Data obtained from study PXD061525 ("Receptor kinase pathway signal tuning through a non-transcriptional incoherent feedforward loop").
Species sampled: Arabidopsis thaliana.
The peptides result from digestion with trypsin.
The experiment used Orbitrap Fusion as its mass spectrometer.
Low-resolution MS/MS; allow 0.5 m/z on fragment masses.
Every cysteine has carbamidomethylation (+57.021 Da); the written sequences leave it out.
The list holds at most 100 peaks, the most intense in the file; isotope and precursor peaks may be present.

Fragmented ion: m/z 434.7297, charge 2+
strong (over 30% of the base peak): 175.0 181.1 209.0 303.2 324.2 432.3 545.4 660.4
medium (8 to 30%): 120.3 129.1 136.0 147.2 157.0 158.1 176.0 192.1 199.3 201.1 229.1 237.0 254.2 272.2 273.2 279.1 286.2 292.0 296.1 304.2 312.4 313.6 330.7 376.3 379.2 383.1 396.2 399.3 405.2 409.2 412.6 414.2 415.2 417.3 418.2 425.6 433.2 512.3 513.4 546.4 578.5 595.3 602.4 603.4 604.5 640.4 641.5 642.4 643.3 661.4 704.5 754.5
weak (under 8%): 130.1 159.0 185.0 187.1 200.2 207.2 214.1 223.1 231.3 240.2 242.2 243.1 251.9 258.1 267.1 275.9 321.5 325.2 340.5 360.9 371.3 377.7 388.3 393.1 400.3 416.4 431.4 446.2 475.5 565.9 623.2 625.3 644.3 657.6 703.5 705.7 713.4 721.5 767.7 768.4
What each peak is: 175.0 y1 +R, 303.2 y2 +K, 432.3 y3 +E, 545.4 y4 +L, 660.4 y5 +D, 330.7 y5(2+), 209.0 b2 +(pyro)-QP, 324.2 b3 +D, 286.2 y2-NH3, 415.2 y3-NH3, 642.4 y5-H2O, 192.1 b2-NH3, 181.1 a2, 296.1 a3, 416.4 y3-NH3+i, 433.2 y3+i, 546.4 y4+i, 661.4 y5+i
Peptide: (pyro)-QPDLEKR, probability 0.99
Modified residues: cyclisation to pyroglutamate on the N-terminus; Chemical formula: C37H61N11O13; Calculated monoisotopic mass: 867.4450 Da; Error: -0.2 ppm; Cleavages seen: 5 of 6; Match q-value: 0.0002; Precursor neutral mass: 867.445 Da